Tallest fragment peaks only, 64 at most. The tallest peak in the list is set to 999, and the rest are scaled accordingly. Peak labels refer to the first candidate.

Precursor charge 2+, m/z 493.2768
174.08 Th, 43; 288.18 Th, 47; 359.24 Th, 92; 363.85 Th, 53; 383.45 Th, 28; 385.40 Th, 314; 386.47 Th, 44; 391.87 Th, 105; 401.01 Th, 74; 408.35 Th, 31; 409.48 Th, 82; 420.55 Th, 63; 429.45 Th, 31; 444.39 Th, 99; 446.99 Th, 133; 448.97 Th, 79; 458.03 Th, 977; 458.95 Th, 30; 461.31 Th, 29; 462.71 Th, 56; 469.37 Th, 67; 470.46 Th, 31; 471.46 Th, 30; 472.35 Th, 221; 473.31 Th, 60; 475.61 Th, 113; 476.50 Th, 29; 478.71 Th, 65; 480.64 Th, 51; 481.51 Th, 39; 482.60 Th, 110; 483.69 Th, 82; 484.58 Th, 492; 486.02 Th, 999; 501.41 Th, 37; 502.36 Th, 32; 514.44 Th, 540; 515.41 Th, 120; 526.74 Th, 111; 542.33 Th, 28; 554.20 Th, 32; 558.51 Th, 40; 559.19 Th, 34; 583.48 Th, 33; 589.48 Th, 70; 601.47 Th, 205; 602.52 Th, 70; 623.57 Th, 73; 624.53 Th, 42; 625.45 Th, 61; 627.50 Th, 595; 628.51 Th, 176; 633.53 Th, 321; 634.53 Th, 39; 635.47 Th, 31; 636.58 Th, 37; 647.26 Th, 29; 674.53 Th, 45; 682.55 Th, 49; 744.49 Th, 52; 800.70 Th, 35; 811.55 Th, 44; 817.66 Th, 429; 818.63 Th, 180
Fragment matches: 359.24 y3, 472.35 y4, 601.47 y5, 288.18 b2, 385.40 b3, 514.44 b4, 627.50 b5, 811.55 b7, 583.48 y5-H2O, 484.58 precursor-H2O(2+), 386.47 b3+i, 473.31 y4+i, 515.41 b4+i, 602.52 y5+i, 628.51 b5+i
Top hit: WTPEIIAR
Est. probability: 90%
Other contenders: none
Modifications: none
Formula: C46H72N12O12
Calculated monoisotopic mass: 984.5393 Da
Error: -0.2 ppm

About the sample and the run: This one is from Selaginella moellendorffii. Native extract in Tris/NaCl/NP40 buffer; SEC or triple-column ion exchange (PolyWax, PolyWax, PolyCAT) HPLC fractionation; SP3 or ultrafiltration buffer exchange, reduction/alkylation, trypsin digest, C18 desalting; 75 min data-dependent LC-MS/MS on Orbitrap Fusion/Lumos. Proteins were cut into peptides with trypsin. What were the spectra measured on? Orbitrap Fusion Lumos. MS2 resolution: low (0.5 m/z tolerance).